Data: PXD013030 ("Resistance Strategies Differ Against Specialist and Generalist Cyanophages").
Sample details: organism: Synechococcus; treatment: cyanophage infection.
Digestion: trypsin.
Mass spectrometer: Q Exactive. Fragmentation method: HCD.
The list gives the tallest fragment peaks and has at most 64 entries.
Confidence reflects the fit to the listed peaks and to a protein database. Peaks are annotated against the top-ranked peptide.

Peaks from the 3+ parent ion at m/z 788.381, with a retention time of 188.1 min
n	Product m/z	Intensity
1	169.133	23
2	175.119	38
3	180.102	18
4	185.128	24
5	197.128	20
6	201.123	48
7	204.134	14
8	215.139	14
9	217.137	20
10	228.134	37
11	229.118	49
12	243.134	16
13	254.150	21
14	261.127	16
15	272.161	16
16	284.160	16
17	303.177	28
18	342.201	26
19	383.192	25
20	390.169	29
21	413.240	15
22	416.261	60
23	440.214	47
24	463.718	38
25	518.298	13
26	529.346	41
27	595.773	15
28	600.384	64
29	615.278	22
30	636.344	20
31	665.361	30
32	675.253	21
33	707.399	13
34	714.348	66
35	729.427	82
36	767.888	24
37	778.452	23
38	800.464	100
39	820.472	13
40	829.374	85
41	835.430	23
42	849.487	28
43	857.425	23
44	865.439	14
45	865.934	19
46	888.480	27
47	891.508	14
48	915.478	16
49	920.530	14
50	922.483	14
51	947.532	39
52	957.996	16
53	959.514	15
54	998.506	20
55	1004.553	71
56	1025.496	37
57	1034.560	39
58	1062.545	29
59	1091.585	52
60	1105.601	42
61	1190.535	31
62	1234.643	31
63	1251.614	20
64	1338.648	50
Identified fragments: 800.464 y7; 829.374 b7; 729.427 y6; 1004.553 y9; 714.348 b6; 600.384 y5; 416.261 y3; 1091.585 y10; 1338.648 y12; 440.214 int. PQVD; 529.346 y4; 947.532 y8; 175.119 y1; 228.134 int. QV; 1025.496 b9; 390.169 b3; 303.177 y2; 767.888 y14²⁺; 185.128 int. AI; 615.278 b5; 1251.614 y11; 197.128 b2-CH4SO; 865.934 y16-H2O²⁺; 284.160 int. PVS; 261.127 b2
Proposed peptide: LM[+15.9949]EPQVDPVSC[+57.0215]SGFAEAIIQR - very high
Mods: oxidation on M2 and carbamidomethylation on C11; Monoisotopic mass: 2362.1297 Da; Explained intensity: 55%; Bonds covered: 17 of 20; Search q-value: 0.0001; Observed mass: 2362.121 Da; Order not fixed by the main ion series: L1-M2, P4-Q5, P8-V9